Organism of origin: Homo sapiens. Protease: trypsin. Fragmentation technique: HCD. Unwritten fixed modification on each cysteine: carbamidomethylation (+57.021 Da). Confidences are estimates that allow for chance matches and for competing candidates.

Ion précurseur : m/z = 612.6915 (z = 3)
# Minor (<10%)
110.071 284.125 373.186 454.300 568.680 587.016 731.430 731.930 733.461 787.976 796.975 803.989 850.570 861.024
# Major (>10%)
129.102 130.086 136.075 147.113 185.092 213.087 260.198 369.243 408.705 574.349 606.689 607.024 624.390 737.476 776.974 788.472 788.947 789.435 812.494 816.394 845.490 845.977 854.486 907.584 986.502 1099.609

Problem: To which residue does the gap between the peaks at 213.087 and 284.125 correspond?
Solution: The residue matching the gap of 71.038 is alanine (A), residue mass 71.037.

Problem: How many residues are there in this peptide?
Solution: 17 amino acid residues.

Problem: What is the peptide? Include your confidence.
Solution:
- DPASFRAAIGLLARHLK (99%)

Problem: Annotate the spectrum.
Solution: y1 = 147.11; y2 = 260.20; y5 = 624.39; y6 = 737.48; y6++ = 369.24; y7 = 850.57; y8 = 907.58; y8++ = 454.30; y13++ = 733.46; y14++ = 776.97; y15++ = 812.49; y16++ = 861.02; y16+++ = 574.35; b2 = 213.09; b3 = 284.13; b7++ = 373.19; b8 = 816.39; b8++ = 408.71; b10 = 986.50; b11 = 1099.61; b15++ = 788.95; b16++ = 845.49; y1-H2O = 129.10; y1-NH3 = 130.09; y15-NH3++ = 803.99; a2 = 185.09; prec-H2O+++ = 606.69; prec-NH3+++ = 607.02; imm(H) = 110.07